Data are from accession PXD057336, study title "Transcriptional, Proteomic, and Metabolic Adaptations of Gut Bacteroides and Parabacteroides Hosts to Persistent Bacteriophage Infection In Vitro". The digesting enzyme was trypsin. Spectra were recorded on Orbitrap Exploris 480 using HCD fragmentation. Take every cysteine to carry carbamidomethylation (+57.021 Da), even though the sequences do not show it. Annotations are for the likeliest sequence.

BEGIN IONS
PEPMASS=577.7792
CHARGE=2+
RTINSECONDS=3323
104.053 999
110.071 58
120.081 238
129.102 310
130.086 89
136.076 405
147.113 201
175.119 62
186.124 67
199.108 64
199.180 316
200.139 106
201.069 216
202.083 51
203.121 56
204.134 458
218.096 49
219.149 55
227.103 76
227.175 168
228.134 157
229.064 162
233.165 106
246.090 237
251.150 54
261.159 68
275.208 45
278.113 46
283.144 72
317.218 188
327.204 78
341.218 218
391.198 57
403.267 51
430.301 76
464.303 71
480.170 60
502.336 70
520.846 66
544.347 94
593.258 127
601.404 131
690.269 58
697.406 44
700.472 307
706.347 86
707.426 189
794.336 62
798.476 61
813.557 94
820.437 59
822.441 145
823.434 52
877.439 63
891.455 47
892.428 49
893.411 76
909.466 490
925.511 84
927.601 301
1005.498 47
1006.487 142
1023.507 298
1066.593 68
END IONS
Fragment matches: immonium M 104.053 | y1-H2O 129.102 | y1-NH3 130.086 | immonium Y 136.076 | y1 147.113 | y2-H2O 186.124 | int NL-CO 200.139 | int NS 202.083 | y2 204.134 | a2 218.096 | int NL 228.134 | b2-NH3 229.064 | b2 246.090 | int YN 278.113 | y3 317.218 | int YNL 391.198 | y4 430.301 | int NSDY 480.170 | y5 544.347 | y7 822.441 | y8-H2O 891.455 | y8 909.466 | y9-H2O 1005.498 | y9-NH3 1006.487 | y9 1023.507
Top hit: MNSDYNLIGK - 0.99
PTMs: none
Calculated monoisotopic mass: 1153.5438 Da
Explained intensity: 55%
Bond coverage: 8 of 9
Likely also present: ILNIVVVQKK (2+, m/z 577.39): b2 227.175 | y2 275.208 | b3 341.218 | y3 403.267 | y4 502.336 | y5 601.404 | y6 700.472 | y7 813.557 | y8 927.601